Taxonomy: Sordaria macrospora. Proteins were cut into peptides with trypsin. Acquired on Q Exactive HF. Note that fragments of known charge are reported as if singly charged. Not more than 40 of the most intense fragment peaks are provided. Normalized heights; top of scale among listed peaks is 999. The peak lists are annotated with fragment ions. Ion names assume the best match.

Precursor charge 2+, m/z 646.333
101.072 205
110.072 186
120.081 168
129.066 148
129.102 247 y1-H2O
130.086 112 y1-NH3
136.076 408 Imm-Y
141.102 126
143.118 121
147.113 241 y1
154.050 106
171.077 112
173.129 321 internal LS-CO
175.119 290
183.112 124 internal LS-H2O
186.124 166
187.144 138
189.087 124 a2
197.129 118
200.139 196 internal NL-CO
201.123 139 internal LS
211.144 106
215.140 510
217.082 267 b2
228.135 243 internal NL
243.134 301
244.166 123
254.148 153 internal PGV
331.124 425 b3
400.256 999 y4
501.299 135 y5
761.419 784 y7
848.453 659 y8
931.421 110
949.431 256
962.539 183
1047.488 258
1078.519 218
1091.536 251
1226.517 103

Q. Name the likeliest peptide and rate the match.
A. TDNLSPYTPGVK
Confidence: 99%
Close rivals: n/a

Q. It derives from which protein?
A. 1,3-beta-glucan synthase (SMACR_05918, A0A8S9A113), residues 1185 to 1196.